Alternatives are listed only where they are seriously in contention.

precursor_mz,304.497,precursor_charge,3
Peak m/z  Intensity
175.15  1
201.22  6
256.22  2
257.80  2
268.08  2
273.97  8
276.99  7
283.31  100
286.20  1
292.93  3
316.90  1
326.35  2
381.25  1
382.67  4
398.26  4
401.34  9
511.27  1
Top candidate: M[+15.9949]LHIPER
Probability: 99%
Formula: C39H66N12O11S
Calculated monoisotopic mass: 910.4695 Da
Protein match: Small ribosomal subunit protein uS4 (rpsD, Q8A4A1)
Position in protein: 177-183
Taxon: Bacteroides thetaiotaomicron
Neutral mass: 910.469 Da
Annotation: y3 (401.34) | y3 2+ (201.22) | y6 2+ (382.67) | b3 (398.26) | y5 2+ (326.35) | b4 (511.27)

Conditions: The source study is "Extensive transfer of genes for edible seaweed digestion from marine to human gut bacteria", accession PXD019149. Organism: Bacteroides thetaiotaomicron. Sample conditions: strain: 3731. Digestion enzyme: trypsin. Fragment spectra were generated by CID and measured on LTQ Orbitrap Classic. The fragment scans are low resolution (about ±0.5 m/z).